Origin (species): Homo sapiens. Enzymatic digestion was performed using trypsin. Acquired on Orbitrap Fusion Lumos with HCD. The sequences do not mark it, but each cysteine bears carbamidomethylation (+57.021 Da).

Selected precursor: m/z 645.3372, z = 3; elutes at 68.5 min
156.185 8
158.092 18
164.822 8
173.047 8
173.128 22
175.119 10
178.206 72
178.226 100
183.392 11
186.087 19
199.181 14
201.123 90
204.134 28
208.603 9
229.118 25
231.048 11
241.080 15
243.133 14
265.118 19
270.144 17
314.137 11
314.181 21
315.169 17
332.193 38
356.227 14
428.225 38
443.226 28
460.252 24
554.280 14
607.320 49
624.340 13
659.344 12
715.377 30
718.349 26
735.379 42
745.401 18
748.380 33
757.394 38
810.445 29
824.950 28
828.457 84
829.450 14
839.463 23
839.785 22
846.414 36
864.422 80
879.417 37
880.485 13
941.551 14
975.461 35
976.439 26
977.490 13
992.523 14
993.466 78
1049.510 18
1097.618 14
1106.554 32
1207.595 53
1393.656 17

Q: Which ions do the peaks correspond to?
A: y2 at 204.134, y3 at 332.193, y4 at 460.252, y5 at 607.320, y6 at 735.379, y7 at 864.422, y8 at 993.466, y9 at 1106.554, b2 at 186.087, b3 at 428.225, b6 at 715.377, b7 at 828.457, b8 at 941.551, y3-H2O at 314.181, y3-NH3 at 315.169, y4-NH3 at 443.226, y6-NH3 at 718.349, y7-H2O at 846.414, y8-H2O at 975.461, y8-NH3 at 976.439, b7-H2O at 810.445, a2 at 158.092, internal IS-CO at 173.128, internal IS at 201.123, internal LE at 243.133, internal K(+114.04)I at 356.227

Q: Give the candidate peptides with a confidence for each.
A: NAK(+114.04)ISSLLEEQFQQGK 99%

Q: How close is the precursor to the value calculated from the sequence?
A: Calculation gives m/z 645.3374, hence an error of -0.4 ppm.